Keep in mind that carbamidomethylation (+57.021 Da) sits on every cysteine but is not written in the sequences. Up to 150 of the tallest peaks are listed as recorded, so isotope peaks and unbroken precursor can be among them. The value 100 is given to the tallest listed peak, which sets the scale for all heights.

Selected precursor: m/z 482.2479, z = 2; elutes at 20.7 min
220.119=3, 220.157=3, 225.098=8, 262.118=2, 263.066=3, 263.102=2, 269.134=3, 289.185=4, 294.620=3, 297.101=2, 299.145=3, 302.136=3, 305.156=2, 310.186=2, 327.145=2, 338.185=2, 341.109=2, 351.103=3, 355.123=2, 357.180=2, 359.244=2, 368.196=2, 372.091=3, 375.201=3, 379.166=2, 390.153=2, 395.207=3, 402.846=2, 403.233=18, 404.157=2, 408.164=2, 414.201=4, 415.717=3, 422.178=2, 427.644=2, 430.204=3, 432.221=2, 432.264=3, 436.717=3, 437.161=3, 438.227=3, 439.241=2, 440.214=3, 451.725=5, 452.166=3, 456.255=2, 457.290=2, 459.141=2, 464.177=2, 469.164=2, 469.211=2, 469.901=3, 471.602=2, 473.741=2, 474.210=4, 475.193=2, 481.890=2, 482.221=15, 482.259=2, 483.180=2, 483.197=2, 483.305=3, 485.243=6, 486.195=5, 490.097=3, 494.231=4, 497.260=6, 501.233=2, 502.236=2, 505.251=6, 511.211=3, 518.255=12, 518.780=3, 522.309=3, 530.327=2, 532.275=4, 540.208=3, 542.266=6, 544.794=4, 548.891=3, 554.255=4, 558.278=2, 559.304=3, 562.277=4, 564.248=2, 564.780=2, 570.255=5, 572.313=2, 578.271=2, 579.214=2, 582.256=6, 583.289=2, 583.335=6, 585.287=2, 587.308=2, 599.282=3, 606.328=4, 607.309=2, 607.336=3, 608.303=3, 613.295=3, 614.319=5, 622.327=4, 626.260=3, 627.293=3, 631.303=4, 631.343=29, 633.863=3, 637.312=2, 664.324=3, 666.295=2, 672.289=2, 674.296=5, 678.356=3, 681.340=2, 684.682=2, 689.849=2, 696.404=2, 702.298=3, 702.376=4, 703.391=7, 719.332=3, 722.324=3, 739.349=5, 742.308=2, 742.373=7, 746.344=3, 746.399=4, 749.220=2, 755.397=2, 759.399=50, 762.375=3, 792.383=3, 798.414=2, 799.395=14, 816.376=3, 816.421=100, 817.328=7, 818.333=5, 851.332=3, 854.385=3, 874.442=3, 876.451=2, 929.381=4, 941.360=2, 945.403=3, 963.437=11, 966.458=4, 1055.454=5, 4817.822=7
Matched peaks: 816.421 -> y9, 759.399 -> y8, 631.343 -> y6, 403.233 -> y4, 799.395 -> y9-NH3, 518.255 -> y5, 742.373 -> y8-NH3, 614.319 -> y6-NH3, 702.376 -> y7, 289.185 -> y3, 746.344 -> b8, 262.118 -> b3, 501.233 -> y5-NH3, 798.414 -> y9-H2O
Assignment: FGGALDNAAK [99%]
PTMs: none; Calculated mass: 962.4821 Da; Precursor mass error: -0.9 ppm; Matched intensity: 37%; Backbone bonds with an ion: 8 of 9; Observed mass: 962.481 Da; Order taken from the database: A9-K10

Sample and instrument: The origin of the sample is Adineta vaga. Experimental condition: material: whole animal soluble protein extract. The protease here was trypsin. Spectra were acquired on timsTOF Pro.